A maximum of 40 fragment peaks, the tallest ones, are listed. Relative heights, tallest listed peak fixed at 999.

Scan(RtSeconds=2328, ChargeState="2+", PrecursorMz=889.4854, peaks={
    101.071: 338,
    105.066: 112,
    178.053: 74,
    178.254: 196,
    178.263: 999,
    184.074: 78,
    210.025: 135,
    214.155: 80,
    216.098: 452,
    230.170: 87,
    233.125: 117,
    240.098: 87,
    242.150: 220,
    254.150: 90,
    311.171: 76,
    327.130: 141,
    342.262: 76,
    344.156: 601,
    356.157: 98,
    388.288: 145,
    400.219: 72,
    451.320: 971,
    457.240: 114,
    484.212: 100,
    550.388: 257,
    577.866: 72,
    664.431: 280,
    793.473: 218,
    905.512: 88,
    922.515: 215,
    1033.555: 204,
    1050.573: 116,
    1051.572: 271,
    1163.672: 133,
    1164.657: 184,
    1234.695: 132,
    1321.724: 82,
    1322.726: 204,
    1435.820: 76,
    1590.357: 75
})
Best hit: SQQLSALQEENVK[TMTpro] - confident
Share of listed intensity explained: 56%
Bond coverage: 10 of 12
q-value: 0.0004
Source protein: CAP-Gly domain-containing linker protein 1 (Clip1, Q922J3)
Location: 1122-1134
Species: Mus musculus
Measured neutral mass: 1776.956 Da
Order taken from the database: S1-Q2, A6-L7
Ion assignments:
- y1 +K[TMTpro], 451.32
- y2 +V, 550.39
- y3 +N, 664.43
- y4 +E, 793.47
- y5 +E, 922.52
- y6 +Q, 1050.57
- y8 +AL, 1234.70
- y9 +S, 1321.72
- b2 +SQ, 216.10
- b3 +Q, 344.16
- b4 +L, 457.24
- y6-NH3, 1033.56
- b3-NH3, 327.13
- int(QL-CO), 214.16
- int(QL), 242.15
- int(QLSA), 400.22
- Imm-Q, 101.07

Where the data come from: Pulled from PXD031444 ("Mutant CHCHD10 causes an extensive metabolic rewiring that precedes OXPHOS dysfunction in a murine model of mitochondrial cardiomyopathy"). organism=Mus musculus. Recorded for this sample: material: heart. enzyme=trypsin. Peptides were fragmented with HCD and the spectra were recorded on Orbitrap Fusion Lumos.